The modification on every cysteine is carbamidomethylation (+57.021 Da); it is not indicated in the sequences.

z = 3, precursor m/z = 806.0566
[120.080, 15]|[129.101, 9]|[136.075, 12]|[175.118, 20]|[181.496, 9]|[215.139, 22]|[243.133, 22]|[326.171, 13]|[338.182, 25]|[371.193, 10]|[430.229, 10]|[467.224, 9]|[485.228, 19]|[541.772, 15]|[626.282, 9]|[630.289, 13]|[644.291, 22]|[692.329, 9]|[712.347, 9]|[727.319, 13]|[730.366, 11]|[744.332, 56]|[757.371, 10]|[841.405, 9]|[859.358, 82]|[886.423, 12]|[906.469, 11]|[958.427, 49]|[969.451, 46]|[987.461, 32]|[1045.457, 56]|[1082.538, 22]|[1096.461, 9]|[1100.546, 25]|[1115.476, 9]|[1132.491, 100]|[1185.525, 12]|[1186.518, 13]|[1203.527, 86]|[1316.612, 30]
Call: LEQSGELETLLASSVDNYEYR, 99%
Modified residues: none; Monoisotopic mass: 2415.1442 Da; Precursor mass error: +1.6 ppm; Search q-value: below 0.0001; From protein: DEP domain-containing protein (TGME49_277790, S8G1F7); Position in protein: 206-226; Species: Toxoplasma gondii; Neutral mass: 2415.148 Da; Order taken from the database: L1-E2, S4-E6
Fragment ions: y9 at 1132.491, y10 at 1203.527, y6 at 859.358, y5 at 744.332, y8 at 1045.457, y7 at 958.427, b9-H2O at 969.451, b9 at 987.461, y11 at 1316.612, b10 at 1100.546, y2 at 338.182, b6 at 644.291, b10-H2O at 1082.538, b2 at 243.133, a2 at 215.139, y1 at 175.118, y4 at 630.289, y10-H2O at 1185.525, b8 at 886.423, immonium Y at 136.075, b3 at 371.193, b7 at 757.371, b6-H2O at 626.282, y3 at 467.224

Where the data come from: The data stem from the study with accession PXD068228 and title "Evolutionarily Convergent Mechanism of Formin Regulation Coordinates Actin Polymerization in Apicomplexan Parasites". Source species: Toxoplasma gondii ME49. Sample details: strain: ME49; extract: in-gel tryptic digest. The sample was digested using trypsin. Instrument: Orbitrap Eclipse.